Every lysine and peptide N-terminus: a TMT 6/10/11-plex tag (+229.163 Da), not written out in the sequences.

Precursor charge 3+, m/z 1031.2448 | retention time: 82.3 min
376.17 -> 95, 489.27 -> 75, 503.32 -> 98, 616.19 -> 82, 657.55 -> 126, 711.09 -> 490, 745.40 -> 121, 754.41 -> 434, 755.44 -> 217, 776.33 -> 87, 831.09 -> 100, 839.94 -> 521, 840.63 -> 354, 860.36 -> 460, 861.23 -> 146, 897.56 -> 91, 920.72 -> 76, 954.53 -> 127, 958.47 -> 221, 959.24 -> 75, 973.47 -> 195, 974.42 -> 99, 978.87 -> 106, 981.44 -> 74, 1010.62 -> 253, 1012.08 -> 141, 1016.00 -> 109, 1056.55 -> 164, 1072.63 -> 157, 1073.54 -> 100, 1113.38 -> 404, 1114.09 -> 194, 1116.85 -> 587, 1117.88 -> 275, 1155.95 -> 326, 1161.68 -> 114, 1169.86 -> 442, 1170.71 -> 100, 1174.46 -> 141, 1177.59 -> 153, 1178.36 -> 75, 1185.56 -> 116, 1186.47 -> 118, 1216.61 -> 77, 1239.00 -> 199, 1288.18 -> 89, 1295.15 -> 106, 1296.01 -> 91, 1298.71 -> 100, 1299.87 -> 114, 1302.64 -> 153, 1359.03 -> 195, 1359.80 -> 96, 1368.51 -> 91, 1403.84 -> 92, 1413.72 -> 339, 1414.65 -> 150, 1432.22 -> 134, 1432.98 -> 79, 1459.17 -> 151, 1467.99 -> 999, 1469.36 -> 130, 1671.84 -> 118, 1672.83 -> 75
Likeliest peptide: GSEIEDLVLLDEESRPVNLPPALK
Match probability: 99%
Formula: C132[13C]8H233N31[15N]2O44
Calculated mass: 3090.7218 Da
Precursor mass error: -3.0 ppm
Matched intensity: 64%
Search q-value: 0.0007
Protein match: CDKN2A-interacting protein (CDKN2AIP, Q9NXV6)
Residues: 551-574
Protein's organism: Homo sapiens
Neutral mass: 3090.713 Da
Stretches of unproven order: G1-E3, S14-R15, P16-V17, P21-A22
Fragment ions: 376.17: y1, 489.27: y2, 503.32: b3, 616.19: b4, 657.55: y4, 711.09: y11++, 745.40: b5, 754.41: y5, 755.44: y5 iso1, 831.09: y13-H2O++, 839.94: y13++, 860.36: b6, 861.23: b6 iso1, 897.56: y14++, 954.53: y15++, 958.47: b15++, 973.47: b7, 974.42: b7 iso1, 981.44: y7, 1010.62: y16++, 1056.55: b17++, 1072.63: b8, 1073.54: b8 iso1, 1113.38: b18++, 1116.85: y18++, 1169.86: b19++, 1174.46: y19++, 1177.59: y9, 1185.56: b9, 1239.00: y20++, 1295.15: y21++, 1298.71: b10, 1302.64: b22++, 1359.03: b23++, 1413.72: b11, 1414.65: b11 iso1, 1671.84: b13, 1672.83: b13 iso1

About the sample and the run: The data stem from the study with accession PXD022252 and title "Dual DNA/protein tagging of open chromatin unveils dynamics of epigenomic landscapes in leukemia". The origin of the sample is Homo sapiens. Sample conditions: material: nuclear lysate; extract: streptavidin enrichment of biotin-tagged chromatin proteins. Digested with trypsin. The measurements used LTQ Orbitrap as the mass spectrometer and CID for fragmentation. Fragment m/z values are accurate only to about 0.5.